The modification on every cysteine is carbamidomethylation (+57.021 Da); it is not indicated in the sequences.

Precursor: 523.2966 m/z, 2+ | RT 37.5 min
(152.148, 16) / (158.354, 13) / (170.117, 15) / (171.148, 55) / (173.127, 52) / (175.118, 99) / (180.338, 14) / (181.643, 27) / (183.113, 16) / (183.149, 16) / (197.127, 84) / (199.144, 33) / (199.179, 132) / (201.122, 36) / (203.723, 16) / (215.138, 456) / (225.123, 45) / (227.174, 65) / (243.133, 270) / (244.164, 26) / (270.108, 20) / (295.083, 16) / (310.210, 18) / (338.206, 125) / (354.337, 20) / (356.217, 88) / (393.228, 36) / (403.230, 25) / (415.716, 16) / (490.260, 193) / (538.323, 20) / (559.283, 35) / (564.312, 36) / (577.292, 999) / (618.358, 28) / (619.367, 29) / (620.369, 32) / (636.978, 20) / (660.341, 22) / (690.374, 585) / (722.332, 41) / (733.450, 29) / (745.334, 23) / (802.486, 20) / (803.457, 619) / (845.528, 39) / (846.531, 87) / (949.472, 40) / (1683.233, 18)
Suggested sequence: EILLSSIDR
Confidence: 0.99
Not ruled out: -
Chemical formula: C45H80N12O16
Monoisotopic mass: 1044.5815 Da
Protein match: Regulator of V-ATPase in vacuolar membrane protein 1 (RAV1, P47104)
Measured neutral mass: 1044.579 Da
Residues whose order the peaks leave open: E1-I2, I7-D8
Annotated peaks: 577.29 = y5, 803.46 = y7, 690.37 = y6, 215.14 = a2, 243.13 = b2, 490.26 = y4, 199.18 = IL-CO internal, 338.21 = b3-H2O, 175.12 = y1, 356.22 = b3, 227.17 = IL internal, 173.13 = LS-CO internal, 225.12 = b2-H2O, 393.23 = y7-H2O++, 201.12 = LS internal, 559.28 = y5-H2O, 403.23 = y3, 538.32 = b5-H2O, 183.11 = LS-H2O internal

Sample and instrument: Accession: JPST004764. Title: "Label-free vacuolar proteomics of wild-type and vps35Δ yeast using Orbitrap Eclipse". Source organism: Saccharomyces cerevisiae. Sample conditions: strain: BY4741; material: isolated vacuoles; genotype: vps35 deletion; time: stationary phase. Cleaved with trypsin. Setup: Orbitrap Eclipse, HCD.